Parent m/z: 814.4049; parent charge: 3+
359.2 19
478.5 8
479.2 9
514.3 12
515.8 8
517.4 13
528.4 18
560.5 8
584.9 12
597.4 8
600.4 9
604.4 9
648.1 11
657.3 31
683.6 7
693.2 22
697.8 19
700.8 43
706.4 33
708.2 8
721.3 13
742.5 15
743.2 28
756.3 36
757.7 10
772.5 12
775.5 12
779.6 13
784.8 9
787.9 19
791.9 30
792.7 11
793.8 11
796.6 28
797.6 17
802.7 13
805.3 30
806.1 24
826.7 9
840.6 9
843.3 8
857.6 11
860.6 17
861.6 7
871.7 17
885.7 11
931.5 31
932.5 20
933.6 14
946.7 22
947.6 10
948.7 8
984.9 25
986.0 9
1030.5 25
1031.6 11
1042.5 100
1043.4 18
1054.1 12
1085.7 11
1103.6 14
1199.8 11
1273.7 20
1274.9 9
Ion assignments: 359.2: y3 +SPR | 860.6: y7 | 931.5: y8 +A | 1030.5: y9 +V | 1273.7: y12 +GSV | 479.2: b7^2 | 584.9: b9^2 +VI | 657.3: b11^2 +GS | 706.4: b12^2 +V | 756.3: b13^2 +V | 871.7: b15^2 +AC[+57.0215] | 984.9: b17^2 +PE | 1042.5: b18^2 +D | 1085.7: b19^2 +S | 843.3: y7-NH3 | 648.1: b11-H2O^2 | 528.4: b8^2 or b14^3 | 861.6: y7 M+1 | 932.5: y8 M+1 | 1031.6: y9 M+1 | 1274.9: y12 M+1
Rank 1: RRQEEAWVIGSVVAC[+57.0215]PEDSPR
Confidence: 0.99
Theoretical neutral mass: 2440.1917 Da
Precursor mass error: +0.5 ppm
Bonds covered: 10 of 20
Source protein: Trifunctional purine biosynthetic protein adenosine-3 (Gart, Q64737)
Stretches of unproven order: R1-W7, V8-I9, G10-S11, P16-E17, P20-R21

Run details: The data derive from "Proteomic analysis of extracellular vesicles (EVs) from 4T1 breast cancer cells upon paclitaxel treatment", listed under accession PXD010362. In terms of species, the sample is from Mus musculus. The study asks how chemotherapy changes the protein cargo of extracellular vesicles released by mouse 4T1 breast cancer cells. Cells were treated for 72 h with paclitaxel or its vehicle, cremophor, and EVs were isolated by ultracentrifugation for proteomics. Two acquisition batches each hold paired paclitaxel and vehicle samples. The sample: strain: 4T1; material: extracellular vesicles; treatment: vehicle (cremophor); time: 72 h; medium: EV-depleted medium with 5% FBS. Recorded on LTQ Orbitrap Elite. Low-resolution MS/MS; allow 0.5 m/z on fragment masses.